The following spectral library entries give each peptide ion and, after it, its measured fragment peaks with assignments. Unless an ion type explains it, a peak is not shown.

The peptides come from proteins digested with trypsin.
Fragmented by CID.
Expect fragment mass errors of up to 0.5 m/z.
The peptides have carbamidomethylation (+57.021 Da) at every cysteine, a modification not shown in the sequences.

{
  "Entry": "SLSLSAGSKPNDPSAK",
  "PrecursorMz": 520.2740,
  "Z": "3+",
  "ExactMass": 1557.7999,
  "mz_values": [173.1, 383.2, 402.2, 403.2, 472.3, 488.3, 489.3, 500.9, 514.3, 536.4, 559.4, 580.2, 636.5, 680.0, 728.3, 831.4],
  "intensity_values": [0.06, 0.04, 0.07, 0.02, 0.03, 0.05, 0.02, 0.14, 0.12, 0.07, 0.03, 0.09, 0.05, 1.00, 0.02, 0.02],
  "label": ["a2", "b4-H2O", "y4", "y4 13C", "y9++", "b5", "b5 13C", "y10++", "precursor-H2O+++", "y11++", "b6", "y12++", "y13++", "y14++", "y7", "b9"]
}
Estimated probability: 99%

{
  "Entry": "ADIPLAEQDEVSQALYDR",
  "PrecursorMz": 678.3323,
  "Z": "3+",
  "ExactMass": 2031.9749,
  "mz_values": [453.2, 510.2, 566.2, 598.2, 637.2, 662.2, 734.5, 762.5, 791.0, 867.5],
  "intensity_values": [0.60, 0.21, 0.30, 0.20, 0.67, 0.65, 1.00, 0.21, 0.86, 0.83],
  "label": ["y3", "b5", "y4", "y10++", "y5", "y11++", "b14++", "y13++", "b15++", "y15++"]
}
Estimated probability: 99%

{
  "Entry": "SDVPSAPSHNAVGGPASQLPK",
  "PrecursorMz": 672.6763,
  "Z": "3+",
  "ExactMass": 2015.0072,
  "mz_values": [244.1, 532.2, 572.5, 573.2, 581.9, 605.5, 610.5, 638.9, 654.2, 730.7, 740.4, 854.4, 855.5, 858.2, 887.2],
  "intensity_values": [0.09, 0.06, 0.85, 0.11, 0.23, 0.13, 0.08, 0.23, 0.37, 0.21, 0.09, 0.37, 0.14, 1.00, 0.20],
  "label": ["y2", "b11++", "y5 or y18+++", "b12-NH3++ or b12-H2O++", "b12++", "y19+++", "b13++", "b14++", "b7", "y15++", "y7", "y9", "y9 13C", "y18++", "b19++"]
}
Estimated probability: 99%